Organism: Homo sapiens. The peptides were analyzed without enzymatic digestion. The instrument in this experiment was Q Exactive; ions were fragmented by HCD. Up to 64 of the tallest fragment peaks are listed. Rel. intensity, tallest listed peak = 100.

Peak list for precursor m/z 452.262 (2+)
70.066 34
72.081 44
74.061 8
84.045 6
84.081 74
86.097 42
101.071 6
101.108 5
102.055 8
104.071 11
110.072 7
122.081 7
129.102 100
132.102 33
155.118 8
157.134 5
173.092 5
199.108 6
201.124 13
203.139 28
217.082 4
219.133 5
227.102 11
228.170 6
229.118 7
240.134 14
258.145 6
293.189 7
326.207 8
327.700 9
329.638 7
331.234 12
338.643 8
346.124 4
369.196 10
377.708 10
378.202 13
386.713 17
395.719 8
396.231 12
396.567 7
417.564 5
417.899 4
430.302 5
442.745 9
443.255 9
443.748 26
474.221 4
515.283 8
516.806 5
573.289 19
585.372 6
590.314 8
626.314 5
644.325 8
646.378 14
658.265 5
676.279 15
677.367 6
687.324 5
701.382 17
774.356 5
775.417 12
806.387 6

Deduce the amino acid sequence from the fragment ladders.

The 2+ precursor ion, m/z 452.262, has neutral mass 902.509 Da.

For the y series, read from the C-terminus and start from water plus a proton (19.018):
y1 132.102: +113.084 = L/I
y2 203.139: +71.037 = A
y3 331.234: +128.095 = K
y4 430.302: +99.068 = V
y6 646.378: +216.076 = a mass that would fit C + L/I, or D + T, or E + S
y7 775.417: +129.039 = E
MH+ minus the last y ion: 128.10 = K

Take a proton (1.007) as the start and read the b series from the N-terminus:
b2 258.145: +257.138 = a mass that would fit E + K, or R + T
b4 474.221: +216.076 = a mass that would fit C + L/I, or D + T, or E + S
b5 573.289: +99.068 = V
b6 701.382: +128.093 = K
Last b ion to whole peptide (MH+, less water): 184.12 = a mass that would fit A + L/I

The steps fix KE{216.076}VKAL, where a mass stands for residues that they leave open. Mass does not tell L from I, so L stands for either.

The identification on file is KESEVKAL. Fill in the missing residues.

Gap 216.076 -> SE (216.075)
Calculated mass 902.507 Da; observed 902.509 Da.

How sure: very high
Ions assigned:
ion	m/z
imm(V)	72.081
imm(E-H2O)	84.045
imm(K-NH3)	84.081
imm(L/I)	86.097
a(1)	101.108
imm(E)	102.055
y(1)	132.102
y(2)	203.139
b(2)-H2O	240.134
b(2)	258.145
y(3)	331.234
internal ESE	346.124
b(7)-H2O²⁺	377.708
b(7)-NH3²⁺	378.202
b(7)²⁺	386.713
y(4)	430.302
parent-H2O²⁺	443.255
parent-NH3²⁺	443.748
b(4)	474.221
b(5)	573.289
y(6)	646.378
b(6)	701.382
y(7)	775.417